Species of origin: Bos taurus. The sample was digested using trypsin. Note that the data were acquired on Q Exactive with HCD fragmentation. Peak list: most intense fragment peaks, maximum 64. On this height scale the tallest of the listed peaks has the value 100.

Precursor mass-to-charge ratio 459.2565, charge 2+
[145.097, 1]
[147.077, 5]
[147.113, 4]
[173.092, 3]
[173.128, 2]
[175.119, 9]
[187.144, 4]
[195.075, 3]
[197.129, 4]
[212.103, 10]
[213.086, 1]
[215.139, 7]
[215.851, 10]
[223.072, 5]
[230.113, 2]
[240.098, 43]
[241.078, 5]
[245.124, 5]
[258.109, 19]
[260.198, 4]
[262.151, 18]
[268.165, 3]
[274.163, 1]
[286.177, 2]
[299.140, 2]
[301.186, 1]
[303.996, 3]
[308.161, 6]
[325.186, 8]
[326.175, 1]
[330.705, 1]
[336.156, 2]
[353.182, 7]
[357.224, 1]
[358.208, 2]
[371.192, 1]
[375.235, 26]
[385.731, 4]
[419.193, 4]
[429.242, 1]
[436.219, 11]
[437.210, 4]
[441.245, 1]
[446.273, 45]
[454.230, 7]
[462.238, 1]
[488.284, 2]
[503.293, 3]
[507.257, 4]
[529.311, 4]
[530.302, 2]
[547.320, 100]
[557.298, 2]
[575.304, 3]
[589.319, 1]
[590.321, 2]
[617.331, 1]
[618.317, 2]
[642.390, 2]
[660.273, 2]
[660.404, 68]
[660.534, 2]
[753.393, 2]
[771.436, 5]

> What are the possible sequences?
EQITALSR
ID confidence: 0.99

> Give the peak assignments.
145.10 = TA-CO internal; 173.09 = TA internal; 175.12 = y1; 187.14 = IT-CO internal; 197.13 = IT-H2O internal; 215.14 = IT internal; 230.11 = a2; 240.10 = b2-H2O; 245.12 = y2-NH3; 258.11 = b2; 262.15 = y2; 268.17 = ITA-H2O internal; 274.16 = y5 2+; 286.18 = ITA internal; 330.71 = y6 2+; 353.18 = b3-H2O; 357.22 = y3-H2O; 358.21 = y3-NH3; 371.19 = b3; 375.24 = y3; 385.73 = y7-H2O 2+; 429.24 = y4-NH3; 446.27 = y4; 454.23 = b4-H2O; 529.31 = y5-H2O; 547.32 = y5; 642.39 = y6-H2O; 660.40 = y6; 771.44 = y7-NH3